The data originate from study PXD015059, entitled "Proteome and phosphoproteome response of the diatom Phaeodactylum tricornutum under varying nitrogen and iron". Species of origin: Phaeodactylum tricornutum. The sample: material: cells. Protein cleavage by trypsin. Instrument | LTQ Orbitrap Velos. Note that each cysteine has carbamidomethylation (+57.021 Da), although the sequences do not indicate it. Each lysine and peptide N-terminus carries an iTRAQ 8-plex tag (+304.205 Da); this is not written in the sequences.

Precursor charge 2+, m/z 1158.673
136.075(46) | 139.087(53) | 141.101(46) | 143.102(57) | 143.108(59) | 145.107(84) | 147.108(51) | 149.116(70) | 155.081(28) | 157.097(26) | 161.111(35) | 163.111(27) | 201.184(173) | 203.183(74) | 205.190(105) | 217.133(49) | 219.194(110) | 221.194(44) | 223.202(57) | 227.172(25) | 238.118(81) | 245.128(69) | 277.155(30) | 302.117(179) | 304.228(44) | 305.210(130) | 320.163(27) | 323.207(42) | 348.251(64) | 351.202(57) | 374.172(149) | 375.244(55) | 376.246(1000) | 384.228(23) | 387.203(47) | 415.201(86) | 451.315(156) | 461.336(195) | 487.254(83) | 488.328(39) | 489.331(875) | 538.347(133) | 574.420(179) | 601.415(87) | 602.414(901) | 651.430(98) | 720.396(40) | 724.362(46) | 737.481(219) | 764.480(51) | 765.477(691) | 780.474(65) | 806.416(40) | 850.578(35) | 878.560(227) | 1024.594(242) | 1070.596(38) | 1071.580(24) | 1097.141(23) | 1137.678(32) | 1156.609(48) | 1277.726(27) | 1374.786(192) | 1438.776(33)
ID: ALLYIPGM[Oxidation]LPFELSK (very high)
Modified residues: oxidation on M8
Calculated mass: 2315.3424 Da
Matched intensity: 76%
Bond coverage: 11 of 14
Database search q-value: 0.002
Measured neutral mass: 2315.331 Da
Ion assignments: 451.315 y1, 538.347 y2, 651.430 y3, 780.474 y4, 1024.594 y6, 1137.678 y7, 1438.776 y10, 376.246 b1, 489.331 b2, 602.414 b3, 765.477 b4, 878.560 b5, 1277.726 y9-CH4SO, 1374.786 y10-CH4SO, 348.251 a1, 461.336 a2, 574.420 a3, 737.481 a4, 155.081 int PG, 217.133 int PF-CO, 227.172 int LL, 245.128 int PF, 277.155 int LY, 302.117 int PGM[Oxidation], 374.172 int PFE, 415.201 int IPGM[Oxidation], 487.254 int LPFE, 136.075 immonium Y, 305.210 cleaved tag